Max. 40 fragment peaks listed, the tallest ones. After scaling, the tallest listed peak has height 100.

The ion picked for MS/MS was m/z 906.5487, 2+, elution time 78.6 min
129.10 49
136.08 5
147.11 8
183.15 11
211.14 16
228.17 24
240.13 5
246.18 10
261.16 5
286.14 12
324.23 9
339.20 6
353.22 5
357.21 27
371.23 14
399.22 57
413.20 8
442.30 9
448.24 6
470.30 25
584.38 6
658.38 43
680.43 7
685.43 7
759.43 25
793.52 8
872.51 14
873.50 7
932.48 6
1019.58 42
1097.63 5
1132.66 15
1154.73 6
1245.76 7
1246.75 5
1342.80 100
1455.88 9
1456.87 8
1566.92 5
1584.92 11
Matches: {"VKELPLIFITPLSDVK": 0.99}
Elemental formula: C87H146N18O23
Theoretical neutral mass: 1811.0808 Da
Precursor error: +1.1 ppm
Explained intensity: 87%
Cleavages seen: 11 of 15
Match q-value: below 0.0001
Protein's organism: Mus musculus
Measured neutral mass: 1811.083 Da
Identified fragments: 129.10 (y1-H2O); 147.11 (y1); 211.14 (b2-NH3); 228.17 (b2); 246.18 (y2); 324.23 (internal LPL); 339.20 (b3-H2O); 353.22 (internal KEL-H2O); 357.21 (b3); 371.23 (internal KEL); 399.22 (internal TPLS); 413.20 (internal PLSD); 442.30 (a4); 448.24 (y4); 470.30 (b4); 584.38 (internal PLIFI); 658.38 (y6); 680.43 (b6); 759.43 (y7); 793.52 (b7); 872.51 (y8); 1019.58 (y9); 1132.66 (y10); 1154.73 (b10); 1342.80 (y12); 1455.88 (y13); 1566.92 (b14); 1584.92 (y14)

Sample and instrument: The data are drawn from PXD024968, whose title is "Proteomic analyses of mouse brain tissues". The origin of the sample is Mus musculus. The protein sample was treated with trypsin for digestion. Run on Q Exactive HF, fragmented with HCD.